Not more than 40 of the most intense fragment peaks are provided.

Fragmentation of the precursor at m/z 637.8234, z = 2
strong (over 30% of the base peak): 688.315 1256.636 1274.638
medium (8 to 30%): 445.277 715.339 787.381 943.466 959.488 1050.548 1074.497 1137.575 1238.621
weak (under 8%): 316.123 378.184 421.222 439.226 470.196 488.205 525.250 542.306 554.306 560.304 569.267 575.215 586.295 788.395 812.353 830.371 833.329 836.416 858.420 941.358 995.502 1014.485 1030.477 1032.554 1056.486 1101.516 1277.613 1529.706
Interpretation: HSTIFEN[+0.9840]LANK
ID confidence: firm
Chemical formula: C56H87N15O19
Calculated mass: 1273.6303 Da
Protein: Serotransferrin (TF, P02787)
Position in protein: 226-236
Organism: Homo sapiens
Neutral mass: 1273.632 Da
Residues whose order the peaks leave open: T3-I4, N10-K11
Assignments:
445.28	y4
560.30	y5
836.42	y7
1050.55	y9
1137.58	y10
439.23	b4
586.30	b5
715.34	b6
830.37	b7
943.47	b8
1014.49	b9
1032.55	y9-H2O
421.22	b4-H2O
812.35	b7-H2O
1274.64	prec

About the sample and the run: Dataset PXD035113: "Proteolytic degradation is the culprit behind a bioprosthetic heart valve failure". Sample: Homo sapiens. The proteins underwent trypsin digestion. Instrument used: maXis.